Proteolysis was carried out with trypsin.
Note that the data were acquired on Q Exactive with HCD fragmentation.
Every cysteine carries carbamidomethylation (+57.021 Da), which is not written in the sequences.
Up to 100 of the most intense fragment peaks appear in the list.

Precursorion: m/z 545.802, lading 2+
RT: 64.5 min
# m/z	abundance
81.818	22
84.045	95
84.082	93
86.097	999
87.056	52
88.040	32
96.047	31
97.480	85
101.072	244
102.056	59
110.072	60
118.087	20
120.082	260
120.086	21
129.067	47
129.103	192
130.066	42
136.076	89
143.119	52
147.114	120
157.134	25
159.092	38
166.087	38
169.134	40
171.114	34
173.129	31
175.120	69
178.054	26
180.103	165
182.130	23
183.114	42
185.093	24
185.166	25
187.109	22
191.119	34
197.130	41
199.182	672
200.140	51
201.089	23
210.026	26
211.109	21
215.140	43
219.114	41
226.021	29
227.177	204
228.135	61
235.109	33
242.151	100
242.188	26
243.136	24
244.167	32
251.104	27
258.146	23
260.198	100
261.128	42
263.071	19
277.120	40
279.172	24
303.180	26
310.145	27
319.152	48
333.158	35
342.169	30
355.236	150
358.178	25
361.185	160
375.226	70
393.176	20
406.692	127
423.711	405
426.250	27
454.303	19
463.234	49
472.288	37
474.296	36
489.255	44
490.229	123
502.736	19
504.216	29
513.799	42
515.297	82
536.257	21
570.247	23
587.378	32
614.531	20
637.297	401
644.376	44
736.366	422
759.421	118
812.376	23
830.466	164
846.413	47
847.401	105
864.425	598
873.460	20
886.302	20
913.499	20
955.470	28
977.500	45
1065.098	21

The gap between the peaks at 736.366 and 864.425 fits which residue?
The spacing of 128.059 matches glutamine (Q), whose residue mass is 128.059.

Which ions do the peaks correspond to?
imm(L/I) = 86.10 | a2+ = 199.18 | y7+ = 864.43 | y6+ = 736.37 | y7-H2O++ = 423.71 | y5+ = 637.30 | imm(F) = 120.08 | imm(Q) = 101.07 | b2+ = 227.18 | y3+ = 361.19 | b3+ = 355.24 | y4+ = 490.23 | y7-NH3+ = 847.40 | internal-IQ = 242.15 | imm(E-H2O) = 84.05 | y1+ = 175.12 | internal-QV = 228.14 | imm(E) = 102.06 | internal-QV-CO = 200.14 | y5++ = 319.15 | y7-H2O+ = 846.41 | y8++ = 489.26 | internal-FE = 277.12 | y5-H2O++ = 310.15 | b4+ = 454.30

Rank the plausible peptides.
LIQVFEGER (0.99)

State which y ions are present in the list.
y1, y3, y4, y5, y6, y7 and y8.

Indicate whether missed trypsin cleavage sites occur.
Missed cleavages: none.